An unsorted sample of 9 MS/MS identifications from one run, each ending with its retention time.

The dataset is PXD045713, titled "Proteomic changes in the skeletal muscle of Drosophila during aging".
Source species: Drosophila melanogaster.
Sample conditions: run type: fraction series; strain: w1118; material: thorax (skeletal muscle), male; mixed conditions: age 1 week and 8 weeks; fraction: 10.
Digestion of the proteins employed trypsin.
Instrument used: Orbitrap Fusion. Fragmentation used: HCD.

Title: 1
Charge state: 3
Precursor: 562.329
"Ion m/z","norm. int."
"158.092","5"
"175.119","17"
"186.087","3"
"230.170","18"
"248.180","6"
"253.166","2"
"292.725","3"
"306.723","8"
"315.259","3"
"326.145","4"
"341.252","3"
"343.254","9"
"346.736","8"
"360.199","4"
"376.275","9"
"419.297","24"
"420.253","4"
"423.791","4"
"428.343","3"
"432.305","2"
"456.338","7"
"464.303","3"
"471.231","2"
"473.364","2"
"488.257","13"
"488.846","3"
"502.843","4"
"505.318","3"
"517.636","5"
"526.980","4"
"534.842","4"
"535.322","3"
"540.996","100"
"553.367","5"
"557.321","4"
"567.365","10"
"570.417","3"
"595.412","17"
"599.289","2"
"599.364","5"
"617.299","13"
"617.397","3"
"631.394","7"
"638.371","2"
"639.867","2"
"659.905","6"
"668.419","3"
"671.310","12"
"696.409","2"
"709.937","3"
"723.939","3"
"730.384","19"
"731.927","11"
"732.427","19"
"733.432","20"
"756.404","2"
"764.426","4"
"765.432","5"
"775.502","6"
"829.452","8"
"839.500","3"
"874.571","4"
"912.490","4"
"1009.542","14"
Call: [TMT6plex]-LIRPM[Oxidation]VLEQGQR [near certain]
Explained peaks: y1-NH3 (158.09), y1 (175.12), intact tag (230.17), b3(2+) (306.72), a1 (315.26), b1 (343.25), b4-NH3(2+) (346.74), y3 (360.20), b5-NH3(2+) (420.25), a2 (428.34), b2 (456.34), y4-NH3 (471.23), y4 (488.26), b7(2+) (534.84), prec-CH4SO(3+) (541.00), b3-NH3 (595.41), y5-H2O (599.29), b8(2+) (599.36), y5 (617.30), y6 (730.38), y7 (829.45), b5-NH3 (839.50), y8-CH4SO (912.49), y9-CH4SO (1009.54)
RT: 52.8 min

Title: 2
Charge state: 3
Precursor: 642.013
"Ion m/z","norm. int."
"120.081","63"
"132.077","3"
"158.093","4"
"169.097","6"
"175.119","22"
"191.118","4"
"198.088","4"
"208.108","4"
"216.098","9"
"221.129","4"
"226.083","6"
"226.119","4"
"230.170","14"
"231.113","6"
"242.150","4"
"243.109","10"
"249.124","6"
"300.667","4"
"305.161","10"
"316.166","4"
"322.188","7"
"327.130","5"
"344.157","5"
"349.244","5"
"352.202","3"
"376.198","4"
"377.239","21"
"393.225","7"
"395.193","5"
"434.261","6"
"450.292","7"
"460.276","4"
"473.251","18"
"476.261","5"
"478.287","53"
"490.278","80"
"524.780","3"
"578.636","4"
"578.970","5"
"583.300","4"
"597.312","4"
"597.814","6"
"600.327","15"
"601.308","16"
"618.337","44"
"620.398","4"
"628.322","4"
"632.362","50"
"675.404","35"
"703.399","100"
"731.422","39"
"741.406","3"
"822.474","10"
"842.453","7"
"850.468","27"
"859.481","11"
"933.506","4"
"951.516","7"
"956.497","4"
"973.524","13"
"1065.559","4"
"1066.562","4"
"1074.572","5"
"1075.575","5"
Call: [TMT6plex]-FTPGAFTNQIQPAFR [near certain]
Explained peaks: Imm-F (120.08), y1-NH3 (158.09), internal-PA (169.10), y1 (175.12), internal-TN-H2O (198.09), internal-TN (216.10), internal-FT-CO (221.13), internal-QP (226.12), intact tag (230.17), internal-FT-H2O (231.11), internal-QI (242.15), internal-NQ (243.11), internal-FT (249.12), y2-NH3 (305.16), internal-PAF (316.17), y2 (322.19), internal-TNQ (344.16), a1 (349.24), y3-NH3 (376.20), b1 (377.24), y3 (393.23), a2 (450.29), b2-H2O (460.28), y4-NH3 (473.25), b2 (478.29), y4 (490.28), y5-NH3 (601.31), y5 (618.34), b4 (632.36), a5 (675.40), b5 (703.40), y6 (731.42), a6 (822.47), y7-NH3 (842.45), b6 (850.47), y7 (859.48), b7-H2O (933.51), b7 (951.52), y8-NH3 (956.50), y8 (973.52), b8 (1065.56), b8 M+1 (1066.56), y9 (1074.57), y9 M+1 (1075.58)
RT: 95.5 min

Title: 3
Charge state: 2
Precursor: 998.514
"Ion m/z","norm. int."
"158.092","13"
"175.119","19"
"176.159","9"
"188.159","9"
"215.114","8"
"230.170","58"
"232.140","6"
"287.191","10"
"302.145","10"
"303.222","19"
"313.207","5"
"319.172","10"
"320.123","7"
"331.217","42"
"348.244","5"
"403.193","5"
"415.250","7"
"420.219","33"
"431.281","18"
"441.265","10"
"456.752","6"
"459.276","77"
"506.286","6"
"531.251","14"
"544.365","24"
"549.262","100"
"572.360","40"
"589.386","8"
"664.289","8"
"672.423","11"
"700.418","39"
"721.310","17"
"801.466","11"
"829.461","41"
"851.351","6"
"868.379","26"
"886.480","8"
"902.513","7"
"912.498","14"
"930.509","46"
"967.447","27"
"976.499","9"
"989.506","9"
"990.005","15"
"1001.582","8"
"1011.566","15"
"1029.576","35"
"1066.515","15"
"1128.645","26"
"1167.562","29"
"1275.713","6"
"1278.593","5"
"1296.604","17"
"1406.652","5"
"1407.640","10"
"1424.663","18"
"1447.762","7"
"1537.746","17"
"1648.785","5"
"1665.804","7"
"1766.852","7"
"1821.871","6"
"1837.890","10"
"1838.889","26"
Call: [TMT6plex]-TQLQETVVFGDETSGR [near certain]
Explained peaks: y1-NH3 (158.09), y1 (175.12), y2-NH3 (215.11), intact tag (230.17), y2 (232.14), y3-NH3 (302.15), a1 (303.22), y3 (319.17), internal-FGD (320.12), b1 (331.22), y4-NH3 (403.19), y4 (420.22), a2 (431.28), b2-H2O (441.27), b2 (459.28), y5-H2O (531.25), a3 (544.37), y5 (549.26), b3 (572.36), y6 (664.29), a4 (672.42), b4 (700.42), y7 (721.31), a5 (801.47), b5 (829.46), y8-NH3 (851.35), y8 (868.38), a6 (902.51), b6-H2O (912.50), b6 (930.51), y9 (967.45), prec-H2O(2+) (989.51), prec-NH3(2+) (990.01), a7 (1001.58), b7-H2O (1011.57), b7 (1029.58), y10 (1066.52), b8 (1128.65), y11 (1167.56), b9 (1275.71), y12-H2O (1278.59), y12 (1296.60), y13-H2O (1406.65), y13-NH3 (1407.64), y13 (1424.66), b11 (1447.76), y14 (1537.75), y15-NH3 (1648.79), y15 (1665.80)
RT: 63.1 min

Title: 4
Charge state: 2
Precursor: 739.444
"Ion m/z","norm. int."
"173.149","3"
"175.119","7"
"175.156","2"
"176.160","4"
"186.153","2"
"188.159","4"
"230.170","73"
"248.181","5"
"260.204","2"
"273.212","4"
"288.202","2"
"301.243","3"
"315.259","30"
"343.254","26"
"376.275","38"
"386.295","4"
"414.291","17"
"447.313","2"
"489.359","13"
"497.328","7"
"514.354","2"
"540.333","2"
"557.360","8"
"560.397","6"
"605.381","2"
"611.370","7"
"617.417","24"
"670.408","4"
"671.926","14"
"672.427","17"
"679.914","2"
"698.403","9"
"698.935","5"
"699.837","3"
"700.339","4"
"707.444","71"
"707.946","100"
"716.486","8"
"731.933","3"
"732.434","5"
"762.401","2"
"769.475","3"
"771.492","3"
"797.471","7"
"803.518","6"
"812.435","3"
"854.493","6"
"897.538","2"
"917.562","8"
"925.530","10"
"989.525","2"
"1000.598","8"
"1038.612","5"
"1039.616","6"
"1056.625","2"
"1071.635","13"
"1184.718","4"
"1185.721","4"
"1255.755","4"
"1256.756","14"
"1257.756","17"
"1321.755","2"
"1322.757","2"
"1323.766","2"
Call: [TMT6plex]-IAM[Oxidation]NSVGAIK[TMT6plex] [near certain]
Explained peaks: intact tag (230.17), a1 (315.26), b1 (343.25), y1 (376.28), a2 (386.30), b2 (414.29), y2 (489.36), b3-CH4SO (497.33), y3 (560.40), b4-CH4SO (611.37), y4 (617.42), b5-CH4SO (698.40), prec-CH4SO(2+) (707.44), prec-CH4SO(2+) M+1 (707.95), y5 (716.49), b5 (762.40), b6-CH4SO (797.47), y6 (803.52), b7-CH4SO (854.49), y7 (917.56), b8-CH4SO (925.53), b8 (989.53), y8-CH4SO (1000.60), b9-CH4SO (1038.61), b9-CH4SO M+1 (1039.62), y9-CH4SO (1071.64)
RT: 52.5 min

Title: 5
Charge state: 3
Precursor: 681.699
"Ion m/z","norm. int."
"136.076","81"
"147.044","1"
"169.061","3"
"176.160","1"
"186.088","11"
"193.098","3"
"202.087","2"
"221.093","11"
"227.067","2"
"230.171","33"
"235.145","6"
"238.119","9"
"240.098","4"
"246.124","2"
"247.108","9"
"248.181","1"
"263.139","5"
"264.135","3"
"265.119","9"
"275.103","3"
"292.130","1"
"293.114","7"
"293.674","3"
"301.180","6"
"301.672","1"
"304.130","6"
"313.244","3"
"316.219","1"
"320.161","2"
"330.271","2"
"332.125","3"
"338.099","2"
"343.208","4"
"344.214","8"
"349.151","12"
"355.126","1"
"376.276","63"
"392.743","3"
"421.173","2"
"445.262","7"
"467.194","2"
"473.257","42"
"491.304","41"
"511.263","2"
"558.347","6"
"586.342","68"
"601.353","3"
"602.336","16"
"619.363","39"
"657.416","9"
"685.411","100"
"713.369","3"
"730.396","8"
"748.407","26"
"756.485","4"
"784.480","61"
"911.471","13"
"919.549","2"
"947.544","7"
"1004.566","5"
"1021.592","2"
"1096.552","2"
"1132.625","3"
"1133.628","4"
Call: [TMT6plex]-NELVVYGQYEQDK[TMT6plex] [near certain]
Explained peaks: Imm-Y (136.08), internal-GQ (186.09), internal-YG-CO (193.10), internal-YG (221.09), intact tag (230.17), internal-VY-CO (235.15), internal-VY (263.14), internal-QY-CO (264.14), internal-YE-CO (265.12), internal-YE-H2O (275.10), internal-QY (292.13), internal-YE (293.11), y3-H2O(2+) (301.18), y3-NH3(2+) (301.67), a1 (316.22), internal-VYG (320.16), b1 (344.21), internal-YGQ (349.15), y1 (376.28), internal-QYE (421.17), a2 (445.26), b2 (473.26), y2 (491.30), y6-H2O(2+) (511.26), a3 (558.35), b3 (586.34), y3-H2O (601.35), y3-NH3 (602.34), y3 (619.36), a4 (657.42), b4 (685.41), y4-H2O (730.40), y4 (748.41), a5 (756.49), b5 (784.48), y5 (911.47), a6 (919.55), b6 (947.54), b7 (1004.57), y7 (1096.55), b8 (1132.63), b8 M+1 (1133.63)
RT: 62.6 min

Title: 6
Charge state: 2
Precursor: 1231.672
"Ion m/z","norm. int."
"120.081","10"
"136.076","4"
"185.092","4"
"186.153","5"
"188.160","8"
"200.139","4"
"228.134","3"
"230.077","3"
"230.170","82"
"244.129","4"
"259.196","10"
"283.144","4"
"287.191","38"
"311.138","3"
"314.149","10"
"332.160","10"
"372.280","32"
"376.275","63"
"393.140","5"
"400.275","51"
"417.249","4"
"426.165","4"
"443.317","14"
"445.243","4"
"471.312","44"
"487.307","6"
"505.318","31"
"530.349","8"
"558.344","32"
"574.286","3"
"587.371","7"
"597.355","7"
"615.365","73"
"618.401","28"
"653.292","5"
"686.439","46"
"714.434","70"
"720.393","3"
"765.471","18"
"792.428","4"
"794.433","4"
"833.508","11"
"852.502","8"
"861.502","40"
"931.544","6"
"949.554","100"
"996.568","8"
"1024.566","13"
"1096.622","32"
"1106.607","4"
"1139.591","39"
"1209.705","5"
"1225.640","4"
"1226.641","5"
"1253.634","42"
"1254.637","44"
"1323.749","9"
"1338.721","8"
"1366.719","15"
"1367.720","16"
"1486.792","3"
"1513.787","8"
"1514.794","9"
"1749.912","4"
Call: [TMT6plex]-GLASGVFYDNIFPSFLEK[TMT6plex] [near certain]
Explained peaks: Imm-F (120.08), Imm-Y (136.08), internal-PS (185.09), internal-NI-CO (200.14), internal-NI (228.13), internal-DN (230.08), intact tag (230.17), internal-SGV (244.13), a1 (259.20), internal-FY-CO (283.14), b1 (287.19), internal-FY (311.14), internal-FPS-H2O (314.15), internal-FPS (332.16), a2 (372.28), y1 (376.28), internal-YDN (393.14), b2 (400.28), internal-FYD (426.17), a3 (443.32), internal-IFPS (445.24), b3 (471.31), y2-H2O (487.31), y2 (505.32), a4 (530.35), b4 (558.34), internal-PSFLE (574.29), a5 (587.37), b5-H2O (597.36), b5 (615.37), y3 (618.40), a6 (686.44), b6 (714.43), y4 (765.47), a7 (833.51), y5 (852.50), b7 (861.50), y6-H2O (931.54), y6 (949.55), a8 (996.57), b8 (1024.57), y7 (1096.62), b9 (1139.59), y8 (1209.71), a10 (1225.64), a10 M+1 (1226.64), b10 (1253.63), b10 M+1 (1254.64), y9 (1323.75), a11 (1338.72), b11 (1366.72), b11 M+1 (1367.72), b12 (1513.79), b12 M+1 (1514.79)
RT: 142.3 min

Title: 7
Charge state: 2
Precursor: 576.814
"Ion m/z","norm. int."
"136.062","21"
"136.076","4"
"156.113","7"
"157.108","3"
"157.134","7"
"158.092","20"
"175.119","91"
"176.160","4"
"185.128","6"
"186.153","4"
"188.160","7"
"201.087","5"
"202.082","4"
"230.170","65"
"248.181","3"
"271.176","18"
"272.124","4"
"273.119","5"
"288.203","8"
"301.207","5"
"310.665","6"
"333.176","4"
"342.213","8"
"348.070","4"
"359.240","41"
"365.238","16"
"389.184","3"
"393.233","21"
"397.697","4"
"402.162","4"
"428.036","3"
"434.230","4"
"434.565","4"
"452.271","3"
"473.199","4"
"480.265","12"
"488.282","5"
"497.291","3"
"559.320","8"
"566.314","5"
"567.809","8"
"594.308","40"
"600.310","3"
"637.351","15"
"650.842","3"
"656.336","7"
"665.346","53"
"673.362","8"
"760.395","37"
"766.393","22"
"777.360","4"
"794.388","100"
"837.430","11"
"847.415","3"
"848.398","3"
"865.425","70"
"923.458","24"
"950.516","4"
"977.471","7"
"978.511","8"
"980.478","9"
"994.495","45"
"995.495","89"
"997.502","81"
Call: [TMT6plex]-YSNAEALR [near certain]
Explained peaks: Imm-Y (136.08), y1-H2O (157.11), internal-AL-CO (157.13), y1-NH3 (158.09), y1 (175.12), internal-AL (185.13), internal-AE (201.09), internal-SN (202.08), intact tag (230.17), y2-NH3 (271.18), internal-AEA (272.12), internal-SNA (273.12), y2 (288.20), y3-NH3 (342.21), y3 (359.24), a1 (365.24), b1 (393.23), internal-SNAE (402.16), a2 (452.27), b2 (480.27), y4 (488.28), y5 (559.32), a3 (566.31), prec-H2O(2+) (567.81), b3 (594.31), a4 (637.35), y6-NH3 (656.34), b4 (665.35), y6 (673.36), y7 (760.40), a5 (766.39), b5-NH3 (777.36), b5 (794.39), a6 (837.43), b6-H2O (847.42), b6-NH3 (848.40), b6 (865.43), a7 (950.52), b7 (978.51)
RT: 31.6 min

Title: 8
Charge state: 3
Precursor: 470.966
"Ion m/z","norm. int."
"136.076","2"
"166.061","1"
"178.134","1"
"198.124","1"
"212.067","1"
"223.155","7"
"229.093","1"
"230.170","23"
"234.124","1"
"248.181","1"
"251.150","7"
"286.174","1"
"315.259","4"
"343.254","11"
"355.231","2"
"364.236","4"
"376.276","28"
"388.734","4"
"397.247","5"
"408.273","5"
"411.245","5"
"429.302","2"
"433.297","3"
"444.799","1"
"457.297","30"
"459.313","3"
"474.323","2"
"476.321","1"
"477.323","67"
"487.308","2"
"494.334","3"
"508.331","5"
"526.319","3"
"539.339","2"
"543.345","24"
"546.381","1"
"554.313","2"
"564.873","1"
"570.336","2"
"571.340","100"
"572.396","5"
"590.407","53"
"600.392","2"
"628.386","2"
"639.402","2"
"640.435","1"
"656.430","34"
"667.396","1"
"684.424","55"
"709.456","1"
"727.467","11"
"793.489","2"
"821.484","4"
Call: [TMT6plex]-LNNLHLTK[TMT6plex] [near certain]
Explained peaks: internal-LH-CO (223.16), internal-NN (229.09), intact tag (230.17), internal-LH (251.15), a1 (315.26), b1 (343.25), y4-H2O(2+) (355.23), y4(2+) (364.24), y1 (376.28), b5(2+) (411.25), a2 (429.30), b2 (457.30), y2-H2O (459.31), y2 (477.32), a3 (543.35), b3-NH3 (554.31), b3 (571.34), y3-H2O (572.40), y3 (590.41), a4 (656.43), b4-NH3 (667.40), b4 (684.42), y4-H2O (709.46), y4 (727.47), a5 (793.49), b5 (821.48)
RT: 57.6 min

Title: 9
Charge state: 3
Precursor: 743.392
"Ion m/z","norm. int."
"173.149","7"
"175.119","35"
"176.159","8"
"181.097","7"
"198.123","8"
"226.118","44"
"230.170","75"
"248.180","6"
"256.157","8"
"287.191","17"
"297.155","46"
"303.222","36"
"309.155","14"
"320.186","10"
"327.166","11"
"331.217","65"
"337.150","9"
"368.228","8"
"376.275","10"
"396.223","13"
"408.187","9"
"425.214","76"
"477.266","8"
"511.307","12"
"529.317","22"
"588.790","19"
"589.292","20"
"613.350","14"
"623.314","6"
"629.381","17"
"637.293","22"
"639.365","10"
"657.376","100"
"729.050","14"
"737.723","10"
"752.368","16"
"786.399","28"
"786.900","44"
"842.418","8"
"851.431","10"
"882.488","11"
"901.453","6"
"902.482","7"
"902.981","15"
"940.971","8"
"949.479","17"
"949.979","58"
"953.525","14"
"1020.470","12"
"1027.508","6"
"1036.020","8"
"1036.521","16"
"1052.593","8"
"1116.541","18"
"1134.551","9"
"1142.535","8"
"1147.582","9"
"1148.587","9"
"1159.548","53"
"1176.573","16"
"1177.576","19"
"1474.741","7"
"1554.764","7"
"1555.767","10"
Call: [TMT6plex]-TPTQPQAVPAQSRPDYSR [near certain]
Explained peaks: y1 (175.12), internal-QP-CO (198.12), internal-QP (226.12), intact tag (230.17), internal-PQA (297.16), a1 (303.22), internal-PTQ-H2O (309.16), internal-PTQ (327.17), b1 (331.22), internal-PQAV (396.22), y3-NH3 (408.19), y3 (425.21), b3-H2O (511.31), b3 (529.32), y10(2+) (588.79), y10(2+) M+1 (589.29), internal-PTQPQA (623.31), a4 (629.38), y5 (637.29), b4-H2O (639.37), b4 (657.38), prec-NH3(3+) (737.72), y14(2+) (786.40), y14(2+) M+1 (786.90), b6 (882.49), b15(2+) (902.48), y17-NH3(2+) (940.97), y17(2+) (949.48), b7 (953.53), b8 (1052.59), y10-NH3 (1159.55), y10 (1176.57), y10 M+1 (1177.58), y13 (1474.74), y14-NH3 (1554.76), y14-NH3 M+1 (1555.77)
RT: 30.3 min